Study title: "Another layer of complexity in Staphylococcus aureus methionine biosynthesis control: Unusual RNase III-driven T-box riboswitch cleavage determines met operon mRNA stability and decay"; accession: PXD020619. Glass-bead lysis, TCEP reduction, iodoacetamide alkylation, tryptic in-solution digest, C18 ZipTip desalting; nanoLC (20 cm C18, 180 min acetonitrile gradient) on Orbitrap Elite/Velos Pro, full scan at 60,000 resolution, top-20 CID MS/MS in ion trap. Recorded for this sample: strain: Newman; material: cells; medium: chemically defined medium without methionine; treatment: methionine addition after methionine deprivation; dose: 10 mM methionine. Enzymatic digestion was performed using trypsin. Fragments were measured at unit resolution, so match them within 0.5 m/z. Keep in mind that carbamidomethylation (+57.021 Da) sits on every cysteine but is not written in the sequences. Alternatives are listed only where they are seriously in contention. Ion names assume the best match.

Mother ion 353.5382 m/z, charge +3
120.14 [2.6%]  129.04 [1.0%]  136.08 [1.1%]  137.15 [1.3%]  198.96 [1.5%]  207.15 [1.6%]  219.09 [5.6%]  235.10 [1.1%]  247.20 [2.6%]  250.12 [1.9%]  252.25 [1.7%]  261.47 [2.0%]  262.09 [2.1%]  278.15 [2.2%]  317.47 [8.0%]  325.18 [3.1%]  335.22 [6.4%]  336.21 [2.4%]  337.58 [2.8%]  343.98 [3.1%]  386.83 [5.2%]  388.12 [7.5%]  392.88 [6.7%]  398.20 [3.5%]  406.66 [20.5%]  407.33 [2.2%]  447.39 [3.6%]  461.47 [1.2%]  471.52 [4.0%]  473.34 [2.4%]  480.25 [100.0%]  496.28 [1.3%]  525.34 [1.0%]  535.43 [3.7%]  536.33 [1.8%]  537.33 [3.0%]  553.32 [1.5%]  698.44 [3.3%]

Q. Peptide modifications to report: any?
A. Yes: a heavy SILAC label on K6 and a heavy SILAC label on K8.

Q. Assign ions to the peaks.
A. imm(F) (120.14), a2+ (219.09), b2+ (247.20), y6++ (406.66), y7++ (480.25), y4+ (535.43), y5+ (698.44)

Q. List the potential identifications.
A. VFNYFK[+8.0142]PK[+8.0142]
Certainty: confident
Close rivals: n/a

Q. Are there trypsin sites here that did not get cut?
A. There are none.

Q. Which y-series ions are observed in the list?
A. y4, y5, y6 and y7.

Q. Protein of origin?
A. Uncharacterized protein (NWMN_2386, A0A0H3KIS6), residues 355 to 362.